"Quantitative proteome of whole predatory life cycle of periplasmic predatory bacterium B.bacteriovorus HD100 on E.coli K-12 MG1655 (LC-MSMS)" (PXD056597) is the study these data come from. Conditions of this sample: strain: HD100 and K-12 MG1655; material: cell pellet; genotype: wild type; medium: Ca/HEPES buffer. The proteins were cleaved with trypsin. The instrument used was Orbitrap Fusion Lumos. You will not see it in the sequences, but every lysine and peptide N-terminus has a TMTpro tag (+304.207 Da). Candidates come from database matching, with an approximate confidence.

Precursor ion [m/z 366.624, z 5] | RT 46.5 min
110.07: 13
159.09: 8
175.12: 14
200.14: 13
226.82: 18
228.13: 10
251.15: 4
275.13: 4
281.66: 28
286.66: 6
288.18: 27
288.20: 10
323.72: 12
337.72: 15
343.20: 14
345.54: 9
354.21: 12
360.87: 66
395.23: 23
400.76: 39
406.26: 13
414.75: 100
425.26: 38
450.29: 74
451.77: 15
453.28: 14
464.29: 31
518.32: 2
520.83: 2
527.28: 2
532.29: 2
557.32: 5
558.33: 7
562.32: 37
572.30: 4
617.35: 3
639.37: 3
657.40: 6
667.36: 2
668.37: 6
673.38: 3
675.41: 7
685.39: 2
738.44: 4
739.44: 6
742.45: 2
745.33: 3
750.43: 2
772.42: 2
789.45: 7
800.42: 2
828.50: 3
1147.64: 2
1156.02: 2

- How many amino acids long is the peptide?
  Residue count: 13.

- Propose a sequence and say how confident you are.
  NRVPGVINIHHLR
Probability correct: 99%

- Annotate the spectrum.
  110.07 imm(H), 175.12 y1, 200.14 internal IN-CO, 228.13 internal IN, 251.15 internal IH, 275.13 internal HH, 281.66 y4²⁺, 288.18 b2²⁺, 288.20 y2, 337.72 b3²⁺, 395.23 y6²⁺, 414.75 b5²⁺, 425.26 y3, 451.77 y7²⁺, 464.29 b6²⁺, 520.83 b7²⁺, 558.33 b2-NH3, 562.32 y4, 657.40 b3-NH3, 675.41 y5, 772.42 y6-NH3, 789.45 y6, 828.50 b5

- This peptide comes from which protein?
  Cation efflux system protein (Bd0368, Q6MQU1), residues 228 to 240.

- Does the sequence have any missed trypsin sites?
  1 (after R2).

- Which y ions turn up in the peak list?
  y1, y2, y3, y4, y5, y6 and y7.

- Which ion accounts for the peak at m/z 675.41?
  m/z 675.41 is assigned as y5, that is, the last 5 residues (IHHLR), charge 1+.